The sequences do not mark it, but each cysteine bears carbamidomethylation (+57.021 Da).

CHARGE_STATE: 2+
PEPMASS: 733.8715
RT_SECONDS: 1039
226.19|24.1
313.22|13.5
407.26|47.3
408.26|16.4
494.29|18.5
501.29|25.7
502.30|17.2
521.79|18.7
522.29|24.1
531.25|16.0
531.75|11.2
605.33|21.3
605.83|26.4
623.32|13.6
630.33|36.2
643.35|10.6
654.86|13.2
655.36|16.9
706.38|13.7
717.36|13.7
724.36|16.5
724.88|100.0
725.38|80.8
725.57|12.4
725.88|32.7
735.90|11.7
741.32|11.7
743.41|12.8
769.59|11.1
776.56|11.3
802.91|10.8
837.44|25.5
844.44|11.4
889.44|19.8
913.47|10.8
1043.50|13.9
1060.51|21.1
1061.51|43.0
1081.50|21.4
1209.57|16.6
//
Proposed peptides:
1. GTVKDELTESPKY: 0.99
Chemical formula: C64H103N15O24
Monoisotopic mass: 1465.7300 Da
Mass error: -1.1 ppm
Cleavages seen: 10 of 12
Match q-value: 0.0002
Taxon: Homo sapiens
Order not fixed by the main ion series: G1-T2, P11-K12
Fragment ions:
  407.26 y3
  408.26 y3 isotope
  494.29 y4
  501.29 b5
  605.33 y5-H2O or y10++
  623.32 y5
  630.33 b6
  643.35 b12++
  654.86 y11++
  706.38 y6-H2O
  724.36 y6
  724.88 precursor-H2O++
  743.41 b7
  837.44 y7
  844.44 b8
  1043.50 b10-NH3
  1060.51 b10
  1081.50 y9
  1209.57 y10

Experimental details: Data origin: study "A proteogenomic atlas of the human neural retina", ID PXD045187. The sample was prepared from Homo sapiens. Proteogenomic atlas of the healthy human neural retina, combining long-read RNA sequencing, whole-genome sequencing and shotgun proteomics to find novel transcript and protein isoforms. Neural retina from three donors without visual impairment was digested with several proteases to maximise coverage and searched against a custom database of predicted novel open reading frames. Experimental condition: material: neural retina; clinical group: healthy (no visual impairment). The proteins underwent chymotrypsin digestion. MS used: timsTOF Pro 2. Fragment m/z values are accurate only to about 0.5.